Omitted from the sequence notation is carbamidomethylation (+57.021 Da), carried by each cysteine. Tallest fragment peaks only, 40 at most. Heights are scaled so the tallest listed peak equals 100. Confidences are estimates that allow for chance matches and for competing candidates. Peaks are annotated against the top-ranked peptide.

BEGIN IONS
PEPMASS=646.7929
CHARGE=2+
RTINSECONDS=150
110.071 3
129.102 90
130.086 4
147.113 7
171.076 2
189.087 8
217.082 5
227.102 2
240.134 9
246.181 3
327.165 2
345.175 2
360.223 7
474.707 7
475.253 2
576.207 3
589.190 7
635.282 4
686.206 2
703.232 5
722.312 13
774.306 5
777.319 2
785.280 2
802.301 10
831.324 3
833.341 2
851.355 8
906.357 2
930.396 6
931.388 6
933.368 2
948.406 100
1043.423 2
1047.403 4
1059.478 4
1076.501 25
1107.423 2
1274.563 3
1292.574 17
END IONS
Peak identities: {"y_1-H2O": 129.10, "y_1-NH3": 130.09, "y_1": 147.11, "a_2": 189.09, "b_2": 217.08, "internal PE": 227.10, "y_2": 246.18, "b_3-H2O": 327.17, "b_3": 345.18, "y_3": 360.22, "y_8++": 474.71, "y_4": 475.25, "internal PESCD": 589.19, "y_5": 635.28, "internal PESCDN": 703.23, "y_6": 722.31, "y_7-H2O": 833.34, "y_7": 851.36, "y_8-H2O": 930.40, "y_8-NH3": 931.39, "b_8": 933.37, "y_8": 948.41, "b_9": 1047.40, "y_9-NH3": 1059.48, "y_9": 1076.50, "precursor": 1292.57}
Proposed peptide: SEKPESCDNVK [confident]
Precursor mass error: -0.1 ppm | Cleavages seen: 9 of 10 | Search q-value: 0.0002 | Precursor neutral mass: 1291.571 Da

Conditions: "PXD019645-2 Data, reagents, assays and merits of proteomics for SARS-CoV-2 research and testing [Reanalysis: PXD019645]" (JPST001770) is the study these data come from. Digestion protease: trypsin. The spectra were recorded on Orbitrap Fusion Lumos.